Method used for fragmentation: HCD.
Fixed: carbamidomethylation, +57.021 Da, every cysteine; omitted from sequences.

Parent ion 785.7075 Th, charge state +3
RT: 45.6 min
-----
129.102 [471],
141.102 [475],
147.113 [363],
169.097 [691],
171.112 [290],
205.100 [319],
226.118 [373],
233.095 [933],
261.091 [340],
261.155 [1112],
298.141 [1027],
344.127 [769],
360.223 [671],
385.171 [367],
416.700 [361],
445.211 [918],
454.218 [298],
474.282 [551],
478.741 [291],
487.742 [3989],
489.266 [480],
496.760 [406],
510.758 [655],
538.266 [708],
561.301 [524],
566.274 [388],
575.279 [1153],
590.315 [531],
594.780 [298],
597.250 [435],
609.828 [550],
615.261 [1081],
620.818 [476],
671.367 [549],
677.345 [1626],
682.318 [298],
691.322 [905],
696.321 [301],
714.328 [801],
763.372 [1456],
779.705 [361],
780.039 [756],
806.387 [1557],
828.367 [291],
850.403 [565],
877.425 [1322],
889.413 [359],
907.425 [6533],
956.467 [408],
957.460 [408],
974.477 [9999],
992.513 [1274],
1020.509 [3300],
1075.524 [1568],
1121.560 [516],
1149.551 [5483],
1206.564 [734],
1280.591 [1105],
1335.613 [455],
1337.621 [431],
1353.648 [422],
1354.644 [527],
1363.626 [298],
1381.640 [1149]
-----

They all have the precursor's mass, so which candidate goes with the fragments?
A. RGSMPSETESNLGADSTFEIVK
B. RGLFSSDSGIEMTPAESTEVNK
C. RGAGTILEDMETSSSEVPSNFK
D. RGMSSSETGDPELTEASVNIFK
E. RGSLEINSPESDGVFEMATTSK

The answer is B. How many b and y ions does each candidate match? 2 for A, 26 for B, 1 for C, 2 for D and 1 for E.

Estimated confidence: 99%
Fragment ions:
- 147.113: y1
- 261.155: y2
- 360.223: y3
- 489.266: y4
- 590.315: y5
- 677.345: y6
- 806.387: y7
- 877.425: y8
- 974.477: y9
- 487.742: y9(2+)
- 1075.524: y10
- 538.266: y10(2+)
- 1206.564: y11
- 1335.613: y12
- 474.282: b4
- 763.372: b7
- 850.403: b8
- 907.425: b9
- 454.218: b9(2+)
- 1020.509: b10
- 510.758: b10(2+)
- 1149.551: b11
- 575.279: b11(2+)
- 1280.591: b12
- 1381.640: b13
- 691.322: b13(2+)
- 129.102: y1-H2O
- 956.467: y9-H2O
- 478.741: y9-H2O(2+)
- 594.780: y11-H2O(2+)
- 416.700: b8-H2O(2+)
- 889.413: b9-H2O
- 445.211: b9-H2O(2+)
- 566.274: b11-H2O(2+)
- 1363.626: b13-H2O
- 682.318: b13-H2O(2+)
- 992.513: a10
- 1121.560: a11
- 1353.648: a13
- 779.705: precursor-H2O(3+)
- 780.039: precursor-NH3(3+)
- 141.102: internal-PA-CO
- 169.097: internal-PA
- 171.112: internal-GL
- 205.100: internal-MT-CO
- 233.095: internal-MT
- 261.091: internal-EM
- 298.141: internal-PAE
- 385.171: internal-PAES
- 615.261: internal-PAESTE
- 1354.644: a13 iso1